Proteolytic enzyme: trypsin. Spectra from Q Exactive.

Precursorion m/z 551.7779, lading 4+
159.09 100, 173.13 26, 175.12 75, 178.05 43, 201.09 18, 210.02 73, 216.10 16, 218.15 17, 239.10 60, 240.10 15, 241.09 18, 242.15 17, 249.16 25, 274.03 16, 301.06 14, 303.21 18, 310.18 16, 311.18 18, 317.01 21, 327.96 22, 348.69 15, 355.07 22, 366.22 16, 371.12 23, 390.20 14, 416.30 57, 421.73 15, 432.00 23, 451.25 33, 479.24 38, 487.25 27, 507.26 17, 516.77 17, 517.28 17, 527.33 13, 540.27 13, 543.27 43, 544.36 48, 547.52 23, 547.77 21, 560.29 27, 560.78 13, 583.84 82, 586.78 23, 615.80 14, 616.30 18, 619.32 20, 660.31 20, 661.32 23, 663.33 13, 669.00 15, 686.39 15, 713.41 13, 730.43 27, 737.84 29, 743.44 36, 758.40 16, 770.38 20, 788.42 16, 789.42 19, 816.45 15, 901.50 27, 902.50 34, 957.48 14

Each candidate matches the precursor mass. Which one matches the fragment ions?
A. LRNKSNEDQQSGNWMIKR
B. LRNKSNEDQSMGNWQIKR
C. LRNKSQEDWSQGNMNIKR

B, namely LRNKSNEDQSMGNWQIKR.

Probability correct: 0.99
Marked peaks:
m/z 159.09: immonium W
m/z 175.12: y1
m/z 216.10: int QS
m/z 242.15: int QI
m/z 303.21: y2
m/z 348.69: b6-NH3++
m/z 366.22: b3-H2O
m/z 416.30: y3
m/z 421.73: b7++
m/z 451.25: y7++
m/z 479.24: b8++
m/z 516.77: y8++
m/z 527.33: y4-NH3
m/z 543.27: b9++
m/z 544.36: y4
m/z 547.52: precursor-NH3++++
m/z 547.77: precursor-NH3++++ isotope
m/z 560.29: y9++
m/z 586.78: b10++
m/z 615.80: y10-NH3++
m/z 616.30: y10-NH3++ isotope
m/z 713.41: b6
m/z 730.43: y5
m/z 737.84: b13++
m/z 901.50: y7
m/z 957.48: b8